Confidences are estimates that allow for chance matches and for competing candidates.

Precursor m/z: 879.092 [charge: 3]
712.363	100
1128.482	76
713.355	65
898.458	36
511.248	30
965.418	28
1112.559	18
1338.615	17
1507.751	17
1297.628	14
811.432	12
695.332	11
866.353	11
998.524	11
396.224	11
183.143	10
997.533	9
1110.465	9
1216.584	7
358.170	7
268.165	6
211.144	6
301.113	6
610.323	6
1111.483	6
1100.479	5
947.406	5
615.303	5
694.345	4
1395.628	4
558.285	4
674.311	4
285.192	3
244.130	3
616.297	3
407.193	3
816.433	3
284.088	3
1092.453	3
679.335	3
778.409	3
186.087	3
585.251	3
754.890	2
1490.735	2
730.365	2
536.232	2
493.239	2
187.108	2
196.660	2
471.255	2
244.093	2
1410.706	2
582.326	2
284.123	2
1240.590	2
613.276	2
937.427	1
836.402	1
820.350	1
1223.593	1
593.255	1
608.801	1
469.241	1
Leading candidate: KDYEGTGDVYPLGQDVSVPGSLND(-h2o)K (confidence 0.90)
Calculated monoisotopic mass: 2634.2449 Da
Matched intensity: 76%
Cleavages seen: 19 of 24
Ion assignments:
358.170  y3
471.255  y4
558.285  y5
615.303  y6
712.363  y7
811.432  y8
898.458  y9
997.533  y10
1112.559  y11
1297.628  y13
1410.706  y14
1507.751  y15
244.130  b2
407.193  b3
536.232  b4
593.255  b5
866.353  b8
965.418  b9
1128.482  b10
613.276  b11++
1338.615  b12
1395.628  b13
694.345  y7-H2O
695.332  y7-NH3
1223.593  y12-NH3
1490.735  y15-NH3
947.406  b9-H2O
1110.465  b10-H2O
937.427  a9
1100.479  a10
186.087  internal-GQ
187.108  internal-VS
211.144  internal-PL
244.093  internal-QD
268.165  internal-PLG
301.113  internal-GQD
396.224  internal-PLGQ
469.241  internal-PGSLN
511.248  internal-PLGQD

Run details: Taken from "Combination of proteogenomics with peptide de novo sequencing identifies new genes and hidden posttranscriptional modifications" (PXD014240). Sample species: Sordaria macrospora. Sample conditions: strain: R19027 (wild type); genotype: wild type; genome: PRJNA391581; material: mycelium; time: 7 days; medium: BMM liquid medium; method: trypsin digestion, pH 8. Peptides were generated by digestion with trypsin.